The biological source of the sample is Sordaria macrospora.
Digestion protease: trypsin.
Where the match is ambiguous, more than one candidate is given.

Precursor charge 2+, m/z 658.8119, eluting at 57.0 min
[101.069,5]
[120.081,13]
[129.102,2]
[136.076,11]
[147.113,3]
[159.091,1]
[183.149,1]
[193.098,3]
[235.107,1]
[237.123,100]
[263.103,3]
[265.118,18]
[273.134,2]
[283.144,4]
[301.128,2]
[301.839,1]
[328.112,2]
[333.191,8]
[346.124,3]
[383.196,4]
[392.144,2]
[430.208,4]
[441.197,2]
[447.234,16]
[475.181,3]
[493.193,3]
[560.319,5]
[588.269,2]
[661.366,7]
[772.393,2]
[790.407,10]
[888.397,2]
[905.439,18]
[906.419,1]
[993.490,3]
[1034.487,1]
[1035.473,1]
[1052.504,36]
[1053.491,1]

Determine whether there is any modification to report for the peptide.
The answer is no.

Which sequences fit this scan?
TYFDETINWK
Conf.: 0.99

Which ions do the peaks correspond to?
imm F	120.081
y1-H2O	129.102
imm Y	136.076
y1	147.113
imm W	159.091
int. FD-CO	235.107
a2	237.123
int. FD	263.103
b2	265.118
int. NW-CO	273.134
int. NW	301.128
int. DET-H2O	328.112
y2	333.191
int. DET	346.124
int. FDE	392.144
y3-NH3	430.208
y3	447.234
int. FDET	493.193
y4	560.319
y5	661.366
y6-H2O	772.393
y6	790.407
y7	905.439
y8-H2O	1034.487
y8-NH3	1035.473
y8	1052.504

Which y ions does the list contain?
y1, y2, y3, y4, y5, y6, y7 and y8.

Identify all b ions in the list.
b2.

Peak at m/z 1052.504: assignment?
The ion at m/z 1052.504 is y8, corresponding to the last 8 residues (FDETINWK), charge 1+.